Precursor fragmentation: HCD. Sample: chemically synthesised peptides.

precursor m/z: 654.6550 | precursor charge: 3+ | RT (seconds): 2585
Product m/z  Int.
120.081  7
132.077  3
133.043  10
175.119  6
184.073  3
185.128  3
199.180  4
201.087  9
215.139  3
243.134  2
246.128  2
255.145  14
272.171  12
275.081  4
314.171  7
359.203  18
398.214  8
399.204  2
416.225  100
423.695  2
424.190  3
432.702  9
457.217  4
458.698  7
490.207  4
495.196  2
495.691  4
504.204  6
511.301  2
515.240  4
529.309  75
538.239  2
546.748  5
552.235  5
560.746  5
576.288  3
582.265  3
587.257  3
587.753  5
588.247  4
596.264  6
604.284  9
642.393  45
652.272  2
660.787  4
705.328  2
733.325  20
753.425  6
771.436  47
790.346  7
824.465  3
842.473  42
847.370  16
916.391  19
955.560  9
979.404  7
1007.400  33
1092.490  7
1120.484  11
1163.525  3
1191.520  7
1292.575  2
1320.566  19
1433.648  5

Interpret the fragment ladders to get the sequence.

The precursor m/z of 654.6550 at charge 3+ translates to a neutral mass of 1960.943 Da.

y ladder, starting at 19.018 for water plus a proton, read from the C-terminus:
y1 175.119: +156.101 = R
y2 272.171: +97.052 = P
y3 359.203: +87.032 = S
y4 416.225: +57.022 = G
y5 529.309: +113.084 = L/I
y6 642.393: +113.084 = L/I
y7 771.436: +129.043 = E
y8 842.473: +71.037 = A
y9 955.560: +113.087 = L/I
Last y -> MH+ (whole peptide): 1006.39 = a stretch that the mass alone does not identify

b series, read from the N-terminus, beginning at a proton (1.007):
b? 457.217: +456.210 = a stretch that the mass alone does not identify
b? 604.284: +147.067 = F
b? 733.325: +129.041 = E
b? 790.346: +57.021 = G
b? 847.370: +57.024 = G
b? 1007.400: +160.030 = C(+57.02)
b? 1120.484: +113.084 = L/I
b? 1191.520: +71.036 = A
b? 1320.566: +129.046 = E
b? 1433.648: +113.082 = L/I

The steps fix {456.210}FEGGC(cam)LAELLGSPR, where a mass stands for residues that they leave open. L = Leu or Ile.

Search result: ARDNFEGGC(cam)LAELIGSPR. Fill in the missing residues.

- ARDN: calculated 456.208, observed 456.210
Calculated mass 1960.943 Da; observed 1960.943 Da.

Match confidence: 99%
Ions assigned:
  120.081 imm F
  133.043 imm C(cam)
  175.119 y1
  185.128 LA internal
  201.087 AE internal
  215.139 EL-CO internal
  243.134 EL internal
  255.145 y2-NH3
  272.171 y2
  275.081 GGC(cam) internal
  314.171 LAE internal
  359.203 y3
  398.214 y4-H2O
  416.225 y4
  424.190 b8^2
  457.217 b4
  495.196 b9-H2O^2
  495.691 b9-NH3^2
  504.204 b9^2
  511.301 y5-H2O
  529.309 y5
  552.235 b10-NH3^2
  560.746 b10^2
  576.288 a5
  587.257 b5-NH3
  587.753 b11-NH3^2
  596.264 b11^2
  604.284 b5
  642.393 y6
  652.272 b12-NH3^2
  660.787 b12^2
  705.328 a6
  733.325 b6
  753.425 y7-H2O
  771.436 y7
  790.346 b7
  824.465 y8-H2O
  842.473 y8
  847.370 b8
  955.560 y9
  979.404 a9
  1007.400 b9
  1092.490 a10
  1120.484 b10
  1163.525 a11
  1191.520 b11
  1292.575 a12
  1320.566 b12
  1433.648 b13